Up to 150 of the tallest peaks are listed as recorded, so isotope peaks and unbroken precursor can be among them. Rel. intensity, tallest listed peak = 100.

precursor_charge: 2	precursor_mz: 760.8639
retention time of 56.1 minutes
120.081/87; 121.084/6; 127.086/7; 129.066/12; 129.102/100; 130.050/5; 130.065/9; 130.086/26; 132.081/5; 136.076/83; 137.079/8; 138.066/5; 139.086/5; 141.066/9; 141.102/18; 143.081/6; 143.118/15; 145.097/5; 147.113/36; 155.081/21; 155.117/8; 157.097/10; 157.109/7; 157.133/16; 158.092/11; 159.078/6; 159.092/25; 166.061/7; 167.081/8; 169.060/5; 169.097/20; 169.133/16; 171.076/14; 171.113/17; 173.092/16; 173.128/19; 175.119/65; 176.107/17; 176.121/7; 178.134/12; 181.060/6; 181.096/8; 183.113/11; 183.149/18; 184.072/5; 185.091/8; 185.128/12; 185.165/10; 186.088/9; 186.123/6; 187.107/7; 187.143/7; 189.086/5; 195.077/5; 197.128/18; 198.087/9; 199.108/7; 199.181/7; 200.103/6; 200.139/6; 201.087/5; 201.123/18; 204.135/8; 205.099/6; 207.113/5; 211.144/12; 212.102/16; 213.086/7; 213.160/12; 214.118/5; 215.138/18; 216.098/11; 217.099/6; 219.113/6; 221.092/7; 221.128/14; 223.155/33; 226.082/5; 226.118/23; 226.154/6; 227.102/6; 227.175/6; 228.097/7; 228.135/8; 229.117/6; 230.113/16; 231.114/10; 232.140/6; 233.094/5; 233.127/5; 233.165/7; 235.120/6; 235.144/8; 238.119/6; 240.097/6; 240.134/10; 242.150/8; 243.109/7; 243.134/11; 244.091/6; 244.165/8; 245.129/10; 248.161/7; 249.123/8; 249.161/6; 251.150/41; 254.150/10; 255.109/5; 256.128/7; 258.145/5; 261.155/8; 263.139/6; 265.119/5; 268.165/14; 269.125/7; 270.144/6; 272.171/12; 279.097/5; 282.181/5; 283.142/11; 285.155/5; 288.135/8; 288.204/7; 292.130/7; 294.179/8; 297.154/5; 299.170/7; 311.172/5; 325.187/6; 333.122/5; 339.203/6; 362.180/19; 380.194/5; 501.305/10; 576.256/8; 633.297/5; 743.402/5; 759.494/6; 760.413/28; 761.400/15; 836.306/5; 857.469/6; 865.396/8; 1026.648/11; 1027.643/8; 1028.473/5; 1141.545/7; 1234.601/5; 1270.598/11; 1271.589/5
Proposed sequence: HLELYFAAPC(cam)SGR (possible, 55%) or another sequence or form (possible, 45%)
Neutral mass: 1519.713 Da
Peak annotations:
  120.081 immonium F
  121.084 immonium F 13C
  136.076 immonium Y
  137.079 immonium Y 13C
  157.109 y1-H2O
  158.092 y1-NH3
  175.119 y1
  176.121 y1 13C
  223.155 a2
  232.140 y2
  240.134 int AAP
  251.150 b2
  362.180 b3-H2O
  380.194 b3
  576.256 y5
  865.396 y8
  1141.545 y10
  1270.598 y11

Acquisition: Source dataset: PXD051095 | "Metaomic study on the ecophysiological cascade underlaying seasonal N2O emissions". Recorded for this sample: organism: wastewater treatment plant microbial community; extract: total protein, tryptic peptides. The sample was digested using trypsin. Fragmentation: HCD; instrument: Q Exactive Plus.